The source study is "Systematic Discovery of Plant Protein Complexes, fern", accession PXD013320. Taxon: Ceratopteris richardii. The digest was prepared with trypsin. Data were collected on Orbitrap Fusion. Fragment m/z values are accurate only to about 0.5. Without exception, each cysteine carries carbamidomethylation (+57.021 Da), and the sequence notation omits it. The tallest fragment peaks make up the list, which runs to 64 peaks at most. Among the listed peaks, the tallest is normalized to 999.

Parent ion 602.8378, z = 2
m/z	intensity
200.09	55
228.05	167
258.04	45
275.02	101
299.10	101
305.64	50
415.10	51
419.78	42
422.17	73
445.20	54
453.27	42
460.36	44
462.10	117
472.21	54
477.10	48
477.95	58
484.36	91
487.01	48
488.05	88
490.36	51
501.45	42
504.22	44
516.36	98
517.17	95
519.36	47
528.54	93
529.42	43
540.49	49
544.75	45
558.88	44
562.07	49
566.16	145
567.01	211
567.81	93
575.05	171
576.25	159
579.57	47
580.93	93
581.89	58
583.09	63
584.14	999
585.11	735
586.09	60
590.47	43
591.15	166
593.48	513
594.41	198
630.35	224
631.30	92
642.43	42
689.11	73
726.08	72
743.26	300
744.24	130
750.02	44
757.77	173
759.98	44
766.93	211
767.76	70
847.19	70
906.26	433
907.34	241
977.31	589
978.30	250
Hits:
* NLAYINAGLQK	99%
Modified residues: none
Formula: C54H89N15O16
Precursor error: -0.1 ppm
Explained intensity: 42%
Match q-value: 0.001
Protein match: Rhodanese domain-containing protein (KP509_12G060800, A0A8T2TSP5)
Measured neutral mass: 1203.661 Da
Ions assigned: 200.09 a2; 228.05 b2; 258.04 y2-NH3; 275.02 y2; 299.10 b3; 462.10 b4; 516.36 y5; 575.05 b5; 593.48 prec-H2O²⁺; 630.35 y6; 631.30 y6 13C; 689.11 b6; 743.26 y7; 744.24 y7 13C; 906.26 y8; 907.34 y8 13C; 977.31 y9; 978.30 y9 13C